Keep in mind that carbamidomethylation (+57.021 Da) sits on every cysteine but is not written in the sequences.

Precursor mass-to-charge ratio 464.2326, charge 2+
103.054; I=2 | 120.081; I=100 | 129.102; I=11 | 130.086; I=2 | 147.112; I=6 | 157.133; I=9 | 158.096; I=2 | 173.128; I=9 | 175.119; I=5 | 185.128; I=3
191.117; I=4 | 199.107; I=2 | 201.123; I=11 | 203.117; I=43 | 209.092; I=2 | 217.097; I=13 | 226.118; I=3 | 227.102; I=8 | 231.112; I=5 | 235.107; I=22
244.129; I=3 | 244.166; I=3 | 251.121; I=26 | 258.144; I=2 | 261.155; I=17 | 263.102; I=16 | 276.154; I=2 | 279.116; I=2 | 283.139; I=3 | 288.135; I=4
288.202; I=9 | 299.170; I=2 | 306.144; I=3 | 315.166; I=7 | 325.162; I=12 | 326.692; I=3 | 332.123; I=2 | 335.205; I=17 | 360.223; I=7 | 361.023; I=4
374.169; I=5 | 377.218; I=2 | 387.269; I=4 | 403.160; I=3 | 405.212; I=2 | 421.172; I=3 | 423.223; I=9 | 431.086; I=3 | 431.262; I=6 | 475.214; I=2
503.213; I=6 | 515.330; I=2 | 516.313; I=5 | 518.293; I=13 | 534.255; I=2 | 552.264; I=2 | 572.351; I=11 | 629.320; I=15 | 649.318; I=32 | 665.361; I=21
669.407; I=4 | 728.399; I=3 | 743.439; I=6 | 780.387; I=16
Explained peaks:
  147.112 y1+
  261.155 y2+
  360.223 y3+
  431.262 y4+
  518.293 y5+
  665.361 y6+
  780.387 y7+
  263.102 b2+
  129.102 y1-H2O+
  130.086 y1-NH3+
  244.129 y2-NH3+
  235.107 a2+
  258.144 internal-SAV
  288.135 internal-FSA-H2O
  306.144 internal-FSA
  405.212 internal-FSAV
  421.172 internal-DFSA
  120.081 immonium F
Rank 1: FDFSAVNK
Assignment confidence: high, 99%
Other candidates: none found
Mods: none
Theoretical neutral mass: 926.4498 Da
Explained intensity: 44%
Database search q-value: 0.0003
Order not shown by the fragments: none

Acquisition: The specimen is from Marchantia polymorpha. Experimental condition: run type: fraction series; material: thallus with rhizoids; pooled conditions: Tak-1, Tak-2, Mpfer-1, Mpmri-1; extract: strong cation exchange fractionation; fraction: SCX fraction 6. Digestion was done with trypsin. Mass spectrometer: Q Exactive Plus. Fragmentation method: HCD.